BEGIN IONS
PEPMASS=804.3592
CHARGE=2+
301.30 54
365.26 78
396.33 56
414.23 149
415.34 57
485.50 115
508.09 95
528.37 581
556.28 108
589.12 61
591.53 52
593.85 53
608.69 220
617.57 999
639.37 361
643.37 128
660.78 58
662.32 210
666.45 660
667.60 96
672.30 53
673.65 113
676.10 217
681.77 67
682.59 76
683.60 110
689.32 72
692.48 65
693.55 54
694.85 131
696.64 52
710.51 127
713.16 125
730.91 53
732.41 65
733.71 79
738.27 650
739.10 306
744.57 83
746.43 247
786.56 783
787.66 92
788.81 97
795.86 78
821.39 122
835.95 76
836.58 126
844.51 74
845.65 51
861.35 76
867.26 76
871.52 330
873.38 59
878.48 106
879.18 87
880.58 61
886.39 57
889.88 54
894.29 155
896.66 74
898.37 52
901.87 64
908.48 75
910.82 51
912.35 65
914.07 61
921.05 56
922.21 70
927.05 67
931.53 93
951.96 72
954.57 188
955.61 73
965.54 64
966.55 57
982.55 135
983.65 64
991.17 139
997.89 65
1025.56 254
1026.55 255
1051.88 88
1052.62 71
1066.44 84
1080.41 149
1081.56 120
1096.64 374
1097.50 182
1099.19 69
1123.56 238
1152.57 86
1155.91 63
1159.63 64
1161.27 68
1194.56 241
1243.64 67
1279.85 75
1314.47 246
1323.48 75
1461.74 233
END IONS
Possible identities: {"LYHAAT[Phospho]VEDYAFK": "high, 99%"}
Chemical formula: C72H103N16O24P
Calculated monoisotopic mass: 1606.7069 Da
Precursor error: -1.9 ppm
Share of listed intensity explained: 42%
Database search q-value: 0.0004
Neutral mass: 1606.704 Da
Order not shown by the fragments: L1-Y2, A11-F12
Peak labels:
* 617.57 = y11-H3PO4(2+)
* 666.45 = y11(2+)
* 528.37 = y4
* 1096.64 = y10-H3PO4
* 639.37 = b6-H3PO4
* 871.52 = y7
* 1025.56 = y9-H3PO4
* 1194.56 = y10
* 1123.56 = y9
* 1461.74 = b12
* 954.57 = y8-H3PO4
* 1097.50 = y10-H3PO4 isotope
* 414.23 = b3
* 1080.41 = b9
* 982.55 = b9-H3PO4
* 643.37 = y5
* 836.58 = b7
* 1081.56 = b9 isotope
* 556.28 = b5
* 365.26 = y3
* 955.61 = y8-H3PO4 isotope
* 1243.64 = b10
* 983.65 = b9-H3PO4 isotope
* 965.54 = b8
* 415.34 = b3 isotope
* 396.33 = b3-H2O

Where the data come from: Experimental condition: organism: Chlamydomonas reinhardtii; material: cells; genotype: wild type; medium: photoautotrophic, nitrogen-deficient, air with 5% CO2. Protease: trypsin. Measurements were performed with LTQ Orbitrap as the instrument. Expect fragment mass errors of up to 0.5 m/z.